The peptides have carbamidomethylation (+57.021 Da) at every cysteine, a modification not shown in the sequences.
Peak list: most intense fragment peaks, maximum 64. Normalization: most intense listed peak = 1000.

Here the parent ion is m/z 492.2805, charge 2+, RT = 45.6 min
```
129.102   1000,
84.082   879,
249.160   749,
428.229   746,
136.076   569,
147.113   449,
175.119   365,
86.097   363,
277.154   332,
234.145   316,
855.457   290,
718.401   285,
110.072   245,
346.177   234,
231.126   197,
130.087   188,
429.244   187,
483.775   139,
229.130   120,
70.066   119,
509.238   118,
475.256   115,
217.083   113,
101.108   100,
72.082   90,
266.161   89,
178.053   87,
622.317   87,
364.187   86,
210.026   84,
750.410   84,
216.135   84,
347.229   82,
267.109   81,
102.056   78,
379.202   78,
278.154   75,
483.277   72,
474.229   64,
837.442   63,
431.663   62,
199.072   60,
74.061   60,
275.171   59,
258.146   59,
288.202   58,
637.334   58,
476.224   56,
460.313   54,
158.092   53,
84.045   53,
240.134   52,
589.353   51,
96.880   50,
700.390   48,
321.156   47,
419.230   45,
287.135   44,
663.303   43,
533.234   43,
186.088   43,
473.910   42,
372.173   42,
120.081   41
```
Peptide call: KHEELLSK
Probability correct: 99%
Mods: none; Calculated monoisotopic mass: 982.5447 Da; Explained intensity: 56%; Backbone bonds with an ion: 7 of 7; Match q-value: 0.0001; Order taken from the database: none
Peak annotations:
ion	m/z
y(1)-H2O	129.10
imm. K-NH3	84.08
y(7)^2+	428.23
y(1)	147.11
imm. L/I	86.10
y(2)	234.15
y(7)	855.46
y(6)	718.40
imm. H	110.07
y(1)-NH3	130.09
precursor-NH3^2+	483.78
int HEEL	509.24
a(1)	101.11
b(2)	266.16
b(6)	750.41
y(2)-H2O	216.14
y(3)	347.23
imm. E	102.06
precursor-H2O^2+	483.28
b(7)	837.44
b(5)	637.33
y(4)	460.31
imm. E-H2O	84.05
y(5)	589.35
y(6)-H2O	700.39
b(7)^2+	419.23

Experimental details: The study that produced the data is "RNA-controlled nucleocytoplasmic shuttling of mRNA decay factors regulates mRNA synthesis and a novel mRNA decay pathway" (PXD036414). Sample: Saccharomyces cerevisiae. Recorded for this sample: treatment: anti-FLAG pull-down (bait Xrn1-FLAG); extract: SDS-PAGE in-gel tryptic digest. The digesting enzyme was trypsin. Note that the data were acquired on Q Exactive with HCD fragmentation.